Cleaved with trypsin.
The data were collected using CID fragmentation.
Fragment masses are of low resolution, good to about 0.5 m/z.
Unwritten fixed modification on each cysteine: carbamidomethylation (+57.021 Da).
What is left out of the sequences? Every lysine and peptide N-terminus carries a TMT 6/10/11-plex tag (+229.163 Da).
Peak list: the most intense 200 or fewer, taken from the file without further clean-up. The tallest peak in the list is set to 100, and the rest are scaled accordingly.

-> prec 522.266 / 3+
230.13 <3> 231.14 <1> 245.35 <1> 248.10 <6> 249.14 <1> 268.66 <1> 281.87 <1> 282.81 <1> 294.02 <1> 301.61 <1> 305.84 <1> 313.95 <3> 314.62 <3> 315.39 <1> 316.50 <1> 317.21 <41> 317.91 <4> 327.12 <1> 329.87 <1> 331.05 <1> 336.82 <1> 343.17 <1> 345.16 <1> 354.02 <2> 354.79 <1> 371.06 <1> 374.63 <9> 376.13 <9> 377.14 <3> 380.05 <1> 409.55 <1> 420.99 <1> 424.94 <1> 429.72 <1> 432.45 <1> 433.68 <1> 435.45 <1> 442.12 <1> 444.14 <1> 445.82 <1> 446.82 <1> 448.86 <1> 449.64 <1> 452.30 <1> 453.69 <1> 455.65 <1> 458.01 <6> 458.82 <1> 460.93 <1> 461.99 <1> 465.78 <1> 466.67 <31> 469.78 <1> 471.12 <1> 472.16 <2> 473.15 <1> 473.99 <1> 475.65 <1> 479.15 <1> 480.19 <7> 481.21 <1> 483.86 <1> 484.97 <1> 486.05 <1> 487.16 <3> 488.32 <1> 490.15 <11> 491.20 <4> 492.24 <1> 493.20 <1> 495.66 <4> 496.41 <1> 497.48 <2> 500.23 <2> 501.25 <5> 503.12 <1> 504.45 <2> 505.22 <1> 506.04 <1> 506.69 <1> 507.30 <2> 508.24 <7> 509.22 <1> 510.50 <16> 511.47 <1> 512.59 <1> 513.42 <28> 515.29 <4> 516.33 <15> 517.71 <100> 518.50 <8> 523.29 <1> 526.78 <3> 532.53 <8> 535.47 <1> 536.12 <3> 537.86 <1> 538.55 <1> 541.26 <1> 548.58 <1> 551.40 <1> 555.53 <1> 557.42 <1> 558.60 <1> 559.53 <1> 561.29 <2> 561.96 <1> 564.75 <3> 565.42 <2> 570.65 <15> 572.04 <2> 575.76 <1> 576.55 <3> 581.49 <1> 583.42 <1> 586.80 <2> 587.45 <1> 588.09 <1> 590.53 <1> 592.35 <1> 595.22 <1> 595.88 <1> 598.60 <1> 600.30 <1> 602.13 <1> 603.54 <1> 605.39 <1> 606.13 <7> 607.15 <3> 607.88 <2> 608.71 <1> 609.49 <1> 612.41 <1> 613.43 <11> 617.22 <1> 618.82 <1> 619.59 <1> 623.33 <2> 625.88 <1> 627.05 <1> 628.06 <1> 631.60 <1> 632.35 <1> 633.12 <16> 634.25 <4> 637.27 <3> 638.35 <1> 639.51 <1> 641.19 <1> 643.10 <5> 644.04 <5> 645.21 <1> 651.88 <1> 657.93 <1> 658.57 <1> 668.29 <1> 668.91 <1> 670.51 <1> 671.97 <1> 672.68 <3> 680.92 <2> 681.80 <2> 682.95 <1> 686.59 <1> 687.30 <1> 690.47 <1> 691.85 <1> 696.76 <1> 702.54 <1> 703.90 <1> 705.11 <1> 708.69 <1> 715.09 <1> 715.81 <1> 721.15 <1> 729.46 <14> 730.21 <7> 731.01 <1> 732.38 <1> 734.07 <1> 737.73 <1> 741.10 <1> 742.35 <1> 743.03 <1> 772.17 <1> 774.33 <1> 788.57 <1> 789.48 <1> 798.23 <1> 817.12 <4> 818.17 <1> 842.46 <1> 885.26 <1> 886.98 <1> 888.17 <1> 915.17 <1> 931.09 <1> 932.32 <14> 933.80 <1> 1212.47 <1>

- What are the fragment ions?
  {"317.21": "y3(2+)", "466.67": "b6(2+)", "633.12": "y3", "516.33": "p-H2O(3+)", "932.32": "b6", "374.63": "y4(2+)", "376.13": "y1", "480.19": "y6(2+)", "606.13": "b3", "515.29": "b7(2+)", "634.25": "y3 M+1", "817.12": "b5", "607.15": "b3 M+1", "536.12": "y2", "818.17": "b5 M+1"}

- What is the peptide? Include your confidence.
  FNDPNDPCK
Reliability: 0.99

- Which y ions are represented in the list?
  y1, y2, y3, y4 and y6.

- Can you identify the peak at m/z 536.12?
  Ion y2 is the peak at m/z 536.12: the last 2 residues (CK), charge 1+.

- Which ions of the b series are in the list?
  b3, b5, b6 and b7.

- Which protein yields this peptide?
  ATP-dependent RNA helicase SUPV3L1, mitochondrial (Supv3l1, Q80YD1), residues 411 to 419.